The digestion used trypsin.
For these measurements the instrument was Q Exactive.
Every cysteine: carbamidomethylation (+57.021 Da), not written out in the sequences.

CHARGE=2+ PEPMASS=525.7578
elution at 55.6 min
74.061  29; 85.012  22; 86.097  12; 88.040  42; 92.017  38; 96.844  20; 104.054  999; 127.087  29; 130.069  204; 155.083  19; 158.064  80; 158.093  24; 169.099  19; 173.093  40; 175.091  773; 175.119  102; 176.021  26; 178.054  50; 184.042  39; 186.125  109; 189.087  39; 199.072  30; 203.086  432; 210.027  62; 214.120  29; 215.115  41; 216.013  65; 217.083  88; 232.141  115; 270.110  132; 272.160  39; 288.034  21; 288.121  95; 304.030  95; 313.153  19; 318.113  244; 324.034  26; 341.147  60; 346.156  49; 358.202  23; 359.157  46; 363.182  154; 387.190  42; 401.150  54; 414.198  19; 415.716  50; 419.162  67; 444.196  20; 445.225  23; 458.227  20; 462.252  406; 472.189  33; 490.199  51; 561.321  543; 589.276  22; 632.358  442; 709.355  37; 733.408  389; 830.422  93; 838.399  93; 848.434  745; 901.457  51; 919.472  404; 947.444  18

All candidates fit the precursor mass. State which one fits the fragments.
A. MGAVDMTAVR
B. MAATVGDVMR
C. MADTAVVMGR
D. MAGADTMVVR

Option C. Matched b and y ions stand at 2 for A, 4 for B, 13 for C and 4 for D.

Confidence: confident
Identified fragments: Imm-M 104.054, a2 175.091, y8 848.434, y5 561.321, y6 632.358, b2 203.086, y4 462.252, y9 919.472, y7 733.408, b3 318.113, y3 363.182, int(ADT-18) 270.110, y2 232.141, y1 175.119, int(ADT) 288.121, y8-18 830.422, int(DT) 217.083, b4 419.162, b4-18 401.150, b5 490.199, y9-18 901.457, y8-18^2 415.716, y3-17 346.156, int(ADTA) 359.157, int(DTAV) 387.190, Imm-D 88.040, y2-17 215.115, int(TA) 173.093, int(DT-28) 189.087, int(TAV) 272.160, b5-18 472.189, int(DT-18) 199.072, Imm-T 74.061, y1-17 158.093, y7-18^2 358.202, y4-17 445.225, int(TA-18) 155.083